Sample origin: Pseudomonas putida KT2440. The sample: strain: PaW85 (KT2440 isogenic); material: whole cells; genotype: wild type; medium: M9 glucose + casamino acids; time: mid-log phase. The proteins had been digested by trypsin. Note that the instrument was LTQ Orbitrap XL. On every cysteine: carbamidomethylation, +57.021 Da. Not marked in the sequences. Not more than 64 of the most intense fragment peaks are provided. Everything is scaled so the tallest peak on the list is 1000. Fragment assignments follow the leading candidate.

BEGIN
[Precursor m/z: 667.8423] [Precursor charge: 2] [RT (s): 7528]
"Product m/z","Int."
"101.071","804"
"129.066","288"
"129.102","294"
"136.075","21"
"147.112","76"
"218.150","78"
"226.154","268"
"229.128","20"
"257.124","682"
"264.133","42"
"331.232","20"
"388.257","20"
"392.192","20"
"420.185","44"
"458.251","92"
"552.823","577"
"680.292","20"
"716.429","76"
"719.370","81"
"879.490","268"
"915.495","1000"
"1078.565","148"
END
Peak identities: y1 (147.112), y3 (331.232), y4 (388.257), y7 (719.370), y9 (915.495), y9^2 (458.251), y10 (1078.565), b2 (129.066), b3 (257.124), b4 (420.185), y1-H2O (129.102), a2 (101.071), a3 (229.128), a4 (392.192), Y immonium (136.075)
Candidates, best first:
1. GAQYPVAMEGALK (high, 99%)
Elemental formula: C59H95N15O18S
Precursor mass error: +0.0 ppm
Source protein: Glutamine--fructose-6-phosphate aminotransferase [isomerizing] (glmS, Q88BX8)
Location: 476-488
Species: Pseudomonas putida
Neutral mass: 1333.670 Da
Residues the ladder does not order: G1-A2, P5-V6, A7-E9, A11-L12